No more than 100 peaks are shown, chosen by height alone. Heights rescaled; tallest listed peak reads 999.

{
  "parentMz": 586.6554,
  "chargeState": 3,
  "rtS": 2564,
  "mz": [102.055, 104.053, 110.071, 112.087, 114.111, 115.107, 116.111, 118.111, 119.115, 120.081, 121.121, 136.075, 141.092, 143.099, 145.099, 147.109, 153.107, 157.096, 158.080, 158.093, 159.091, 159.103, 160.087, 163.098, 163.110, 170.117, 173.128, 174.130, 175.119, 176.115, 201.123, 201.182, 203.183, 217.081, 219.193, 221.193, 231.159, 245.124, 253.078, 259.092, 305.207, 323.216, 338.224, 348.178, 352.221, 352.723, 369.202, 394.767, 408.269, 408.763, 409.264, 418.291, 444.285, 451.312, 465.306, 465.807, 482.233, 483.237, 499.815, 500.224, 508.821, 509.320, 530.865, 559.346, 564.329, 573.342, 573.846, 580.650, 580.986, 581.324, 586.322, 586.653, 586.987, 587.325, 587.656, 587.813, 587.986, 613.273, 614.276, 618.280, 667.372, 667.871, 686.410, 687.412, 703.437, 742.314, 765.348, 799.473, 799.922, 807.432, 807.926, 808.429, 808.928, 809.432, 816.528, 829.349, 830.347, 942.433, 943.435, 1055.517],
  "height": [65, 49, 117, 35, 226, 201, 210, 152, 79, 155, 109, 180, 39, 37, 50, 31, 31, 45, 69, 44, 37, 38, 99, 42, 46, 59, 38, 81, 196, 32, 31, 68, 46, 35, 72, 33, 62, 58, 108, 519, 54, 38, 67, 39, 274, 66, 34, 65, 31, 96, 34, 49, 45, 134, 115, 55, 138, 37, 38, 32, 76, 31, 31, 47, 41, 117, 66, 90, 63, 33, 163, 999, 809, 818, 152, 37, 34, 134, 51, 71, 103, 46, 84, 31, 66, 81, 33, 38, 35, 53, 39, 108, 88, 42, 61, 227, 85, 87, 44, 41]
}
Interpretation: (itraq8)-RIEILSEMGYSR
Reliability: almost certain, 99%
Mods: an iTRAQ 8-plex tag on the N-terminus
Molecular formula: C69[13C]7H128N21[15N]O23S
Matched intensity: 68%
Backbone bonds with an ion: 9 of 11
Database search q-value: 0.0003
From protein: non-specific serine/threonine protein kinase (C7M84_017236, A0A3R7M1P5)
Organism: Penaeus vannamei
Precursor neutral mass: 1756.944 Da
Peaks accounted for:
102.055 imm(E)
104.053 imm(M)
112.087 imm(R-NH3)
114.111 tag reporter
115.107 tag reporter
116.111 tag reporter
118.111 tag reporter
119.115 tag reporter
121.121 tag reporter
136.075 imm(Y)
158.093 y1-NH3
173.128 internal LS-CO
175.119 y1
201.123 internal LS
217.081 internal SE
231.159 b1^2
245.124 y2-NH3
352.221 b3^2
352.723 b3^2 M+1
408.763 b4^2
409.264 b4^2 M+1
465.306 b5^2
465.807 b5^2 M+1
482.233 y4
483.237 y4 M+1
499.815 b6-H2O^2
508.821 b6^2
509.320 b6^2 M+1
573.342 b7^2
573.846 b7^2 M+1
580.650 p-H2O^3
580.986 p-H2O^3 M+1
581.324 p-H2O^3 M+2
586.653 p^3
586.987 p^3 M+1
587.325 p^3 M+2
587.656 p^3 M+3
613.273 y5
614.276 y5 M+1
667.372 b9^2
667.871 b9^2 M+1
686.410 b3-NH3
687.412 b3-NH3 M+1
703.437 b3
742.314 y6
816.528 b4
829.349 y7
830.347 y7 M+1
942.433 y8
943.435 y8 M+1
1055.517 y9

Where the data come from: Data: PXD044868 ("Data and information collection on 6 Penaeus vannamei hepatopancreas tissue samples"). organism=Penaeus vannamei. Proteolysis was carried out with trypsin. The data come from Q Exactive HF.